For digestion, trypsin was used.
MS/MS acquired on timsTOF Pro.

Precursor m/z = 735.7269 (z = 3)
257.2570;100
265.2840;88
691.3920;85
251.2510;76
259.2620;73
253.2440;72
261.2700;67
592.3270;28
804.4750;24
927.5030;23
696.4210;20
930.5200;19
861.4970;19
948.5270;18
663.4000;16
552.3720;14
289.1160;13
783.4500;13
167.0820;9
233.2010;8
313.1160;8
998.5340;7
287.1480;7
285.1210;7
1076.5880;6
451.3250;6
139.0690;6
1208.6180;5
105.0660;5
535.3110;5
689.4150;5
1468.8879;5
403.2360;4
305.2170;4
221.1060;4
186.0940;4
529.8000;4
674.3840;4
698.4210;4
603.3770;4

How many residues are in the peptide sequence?
The peptide is 17 residues long.

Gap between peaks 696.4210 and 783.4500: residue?
A gap of 87.0290 fits serine (S), residue mass 87.0320.

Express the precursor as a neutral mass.
That works out to 2204.159 Da: (m/z − 1.00728) × 3.

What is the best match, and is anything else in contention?
[TMTpro]-TEGVLGSQMAGSSGSTK[TMTpro], probability 99%

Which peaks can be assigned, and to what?
552.3720 -> y2 | 592.3270 -> b3 | 663.4000 -> a4 | 691.3920 -> b4 | 696.4210 -> y4 | 783.4500 -> y5 | 804.4750 -> b5 | 861.4970 -> b6 | 927.5030 -> y7 | 930.5200 -> b7-H2O | 948.5270 -> b7 | 998.5340 -> y8 | 1076.5880 -> b8

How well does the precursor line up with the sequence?
The deviation from the calculated m/z of 735.7274 is -0.7 ppm.